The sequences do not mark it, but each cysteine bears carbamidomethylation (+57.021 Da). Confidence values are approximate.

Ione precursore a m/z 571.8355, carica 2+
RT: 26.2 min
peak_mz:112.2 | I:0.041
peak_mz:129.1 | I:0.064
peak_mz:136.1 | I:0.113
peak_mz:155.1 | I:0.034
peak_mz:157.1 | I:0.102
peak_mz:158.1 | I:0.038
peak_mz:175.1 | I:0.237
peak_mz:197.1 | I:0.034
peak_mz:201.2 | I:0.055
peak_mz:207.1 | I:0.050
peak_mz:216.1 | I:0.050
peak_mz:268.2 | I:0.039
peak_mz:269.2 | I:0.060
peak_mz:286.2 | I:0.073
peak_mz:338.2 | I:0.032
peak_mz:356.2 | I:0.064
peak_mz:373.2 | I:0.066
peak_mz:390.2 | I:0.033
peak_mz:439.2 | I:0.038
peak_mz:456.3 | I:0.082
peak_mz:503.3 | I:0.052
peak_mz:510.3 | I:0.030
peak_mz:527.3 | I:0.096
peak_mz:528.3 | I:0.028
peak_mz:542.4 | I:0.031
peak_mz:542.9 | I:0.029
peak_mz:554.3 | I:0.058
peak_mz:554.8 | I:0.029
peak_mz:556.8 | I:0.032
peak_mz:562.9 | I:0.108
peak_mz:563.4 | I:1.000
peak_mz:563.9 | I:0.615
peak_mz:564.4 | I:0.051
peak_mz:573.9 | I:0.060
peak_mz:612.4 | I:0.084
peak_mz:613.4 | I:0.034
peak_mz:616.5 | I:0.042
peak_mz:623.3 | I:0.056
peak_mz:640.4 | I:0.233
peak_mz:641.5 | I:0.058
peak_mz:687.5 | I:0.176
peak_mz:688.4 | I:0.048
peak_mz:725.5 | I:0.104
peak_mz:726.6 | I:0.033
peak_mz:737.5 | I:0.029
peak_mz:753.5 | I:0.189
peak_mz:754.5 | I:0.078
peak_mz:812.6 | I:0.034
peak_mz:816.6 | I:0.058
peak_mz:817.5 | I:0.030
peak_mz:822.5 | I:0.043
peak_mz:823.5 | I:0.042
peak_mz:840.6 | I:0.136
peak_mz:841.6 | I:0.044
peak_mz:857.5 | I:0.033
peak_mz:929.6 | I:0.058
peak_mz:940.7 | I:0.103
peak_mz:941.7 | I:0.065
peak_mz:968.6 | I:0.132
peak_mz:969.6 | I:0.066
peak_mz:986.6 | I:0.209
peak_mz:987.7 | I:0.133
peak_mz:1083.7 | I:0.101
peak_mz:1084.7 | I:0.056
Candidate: RGLEAILSQR
Conf.: 99%
Formula: C48H87N17O15
Theoretical neutral mass: 1141.6568 Da
Mass error: -0.3 ppm
Share of listed intensity explained: 51%
Backbone bonds with an ion: 9 of 9
Source protein: 30S ribosomal protein S15 (CHLRE_06g264300v5, A8HWZ8)
Location: 89-98
Neutral mass: 1141.656 Da
Fragment annotation:
y1+	175.1
b6+	640.4
y9+	986.6
b7+	753.5
y6+	687.5
b8+	840.6
y9+ isotope	987.7
b9+	968.6
precursor-H2O++	562.9
a7+	725.5
a9+	940.7
y1-H2O+	157.1
b5+	527.3
a6+	612.4
b4+	456.3
b7+ isotope	754.5
y2-NH3+	286.2
y3-NH3+	373.2
a1+	129.1
b6+ isotope	641.5
y8+	929.6
y7+	816.6
b6-NH3+	623.3
y4+	503.3
y6+ isotope	688.4
b8+ isotope	841.6
b8-H2O+	822.5
y5+	616.5
b4-NH3+	439.2
b2-NH3+	197.1
y3+	390.2
y7+ isotope	817.5
b5-NH3+	510.3
b5+ isotope	528.3

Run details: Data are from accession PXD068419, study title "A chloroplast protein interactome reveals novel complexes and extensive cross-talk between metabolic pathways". Biological source: Chlamydomonas reinhardtii. Sample conditions: material: cells; genotype: expressing Venus-3xFLAG-tagged chloroplast protein; treatment: anti-FLAG affinity purification; medium: TP medium, air bubbling, 150 umol photons m-2 s-1 light; extract: FLAG pull-down eluate, in-gel tryptic digest. Protein digestion was performed with trypsin. MS/MS acquired on Orbitrap Fusion Lumos. Fragment masses are of low resolution, good to about 0.5 m/z.